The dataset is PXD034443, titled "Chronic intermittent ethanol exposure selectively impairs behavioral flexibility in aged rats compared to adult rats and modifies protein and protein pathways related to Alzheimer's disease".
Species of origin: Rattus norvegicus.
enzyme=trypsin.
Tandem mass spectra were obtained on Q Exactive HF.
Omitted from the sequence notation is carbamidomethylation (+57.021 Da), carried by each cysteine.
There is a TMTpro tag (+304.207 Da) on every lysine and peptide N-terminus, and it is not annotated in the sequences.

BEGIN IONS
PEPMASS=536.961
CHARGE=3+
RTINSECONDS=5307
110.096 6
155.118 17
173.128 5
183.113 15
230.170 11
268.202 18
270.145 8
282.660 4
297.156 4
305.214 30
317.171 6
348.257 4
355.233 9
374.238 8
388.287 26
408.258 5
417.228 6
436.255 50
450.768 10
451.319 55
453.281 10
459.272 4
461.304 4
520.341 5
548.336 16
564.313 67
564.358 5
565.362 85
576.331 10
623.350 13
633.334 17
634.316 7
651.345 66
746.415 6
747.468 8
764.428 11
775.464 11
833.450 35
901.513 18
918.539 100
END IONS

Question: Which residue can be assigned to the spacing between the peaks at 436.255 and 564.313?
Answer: The spacing comes out at 128.058. That corresponds to glutamine (Q), residue mass 128.059.

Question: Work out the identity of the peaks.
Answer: 305.214 is cleaved tag | 374.238 is y4-H3PO4^2 | 408.258 is a1 | 436.255 is b1 | 451.319 is y1 | 548.336 is y2-NH3 | 564.313 is b2 | 565.362 is y2 | 623.350 is a3 | 633.334 is b3-H2O | 634.316 is b3-NH3 | 651.345 is b3 | 746.415 is b4-H2O | 747.468 is y4-H3PO4 | 764.428 is b4 | 833.450 is b5-H3PO4

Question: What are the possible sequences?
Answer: MQSLS[Phospho]LNK [0.99]

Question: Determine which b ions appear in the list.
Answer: b1, b2, b3 and b4.

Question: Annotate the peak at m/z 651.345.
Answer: The peak at m/z 651.345 is assigned to b3, which represents the first 3 residues (MQS), charge 1+.

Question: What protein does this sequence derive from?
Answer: 28 kDa heat- and acid-stable phosphoprotein (Pdap1, Q62785), residues 174 to 181.

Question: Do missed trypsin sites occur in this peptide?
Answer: Zero missed sites.